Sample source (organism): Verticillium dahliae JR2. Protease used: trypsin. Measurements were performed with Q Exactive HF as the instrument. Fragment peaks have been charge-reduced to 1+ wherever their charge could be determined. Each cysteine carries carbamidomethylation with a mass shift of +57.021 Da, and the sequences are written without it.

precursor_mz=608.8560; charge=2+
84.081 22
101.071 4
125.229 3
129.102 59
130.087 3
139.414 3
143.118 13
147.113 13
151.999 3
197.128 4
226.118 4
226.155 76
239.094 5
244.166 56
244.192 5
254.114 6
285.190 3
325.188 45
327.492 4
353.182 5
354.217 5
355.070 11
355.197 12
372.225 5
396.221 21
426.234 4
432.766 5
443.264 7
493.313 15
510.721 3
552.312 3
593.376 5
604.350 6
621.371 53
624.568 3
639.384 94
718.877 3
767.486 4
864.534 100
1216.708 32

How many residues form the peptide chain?
12 residues.

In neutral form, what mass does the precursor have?
The expression (m/z − 1.00728) × 2 evaluates to 1215.697 Da.

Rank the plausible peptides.
1. [Gln->pyro-Glu]-QAAVPKPVAQPK	high

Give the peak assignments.
y1 147.113
y2 244.166
y3 372.225
y4 443.264
y6 639.384
y7 767.486
y8 864.534
y8++ 432.766
b3 254.114
b4 353.182
y1-H2O 129.102
y1-NH3 130.087
y2-H2O 226.155
y3-H2O 354.217
y3-NH3 355.197
y4-NH3 426.234
a3 226.118
a4 325.188
precursor 1216.708
int(VP) 197.128
int(PVAQ) 396.221
int(PKPVA) 493.313
int(PKPVAQ) 621.371
immonium K-NH3 84.081
immonium Q 101.071